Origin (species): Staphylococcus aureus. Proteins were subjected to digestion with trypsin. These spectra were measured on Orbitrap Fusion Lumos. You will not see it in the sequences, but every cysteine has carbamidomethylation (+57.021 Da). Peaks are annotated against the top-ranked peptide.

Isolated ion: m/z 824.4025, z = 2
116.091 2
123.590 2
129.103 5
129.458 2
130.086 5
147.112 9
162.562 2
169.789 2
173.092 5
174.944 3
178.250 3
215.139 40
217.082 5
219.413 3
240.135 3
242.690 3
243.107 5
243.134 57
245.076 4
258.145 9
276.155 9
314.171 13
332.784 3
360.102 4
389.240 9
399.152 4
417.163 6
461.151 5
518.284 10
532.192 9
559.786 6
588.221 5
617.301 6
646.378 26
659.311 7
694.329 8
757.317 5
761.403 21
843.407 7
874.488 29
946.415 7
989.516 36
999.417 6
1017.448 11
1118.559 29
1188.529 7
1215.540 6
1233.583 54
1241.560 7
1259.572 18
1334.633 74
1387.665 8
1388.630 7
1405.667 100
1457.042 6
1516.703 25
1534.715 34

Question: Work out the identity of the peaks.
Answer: 129.10 y1-H2O; 130.09 y1-NH3; 147.11 y1; 173.09 int. AT; 215.14 a2; 217.08 int. TD; 243.13 b2; 245.08 int. DE; 258.15 y2-H2O; 276.16 y2; 314.17 b3; 360.10 int. DED; 389.24 y3; 417.16 int. EATD; 461.15 int. TDED; 518.28 y4; 559.79 y9²⁺; 617.30 y10²⁺; 646.38 y5; 659.31 y11-NH3²⁺; 694.33 y12-H2O²⁺; 761.40 y6; 874.49 y7; 989.52 y8; 1118.56 y9; 1233.58 y10; 1241.56 b11-H2O; 1259.57 b11; 1334.63 y11; 1387.67 y12-H2O; 1388.63 y12-NH3; 1405.67 y12; 1516.70 y13-H2O; 1534.72 y13

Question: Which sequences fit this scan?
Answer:
1) IEATDEDIDKELEK (firm, 99%)

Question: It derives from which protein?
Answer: Trigger factor (tig, P66934), residues 372 to 385.

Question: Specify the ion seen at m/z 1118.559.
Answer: The peak at m/z 1118.559 is assigned to y9, which represents the last 9 residues (EDIDKELEK), charge 1+.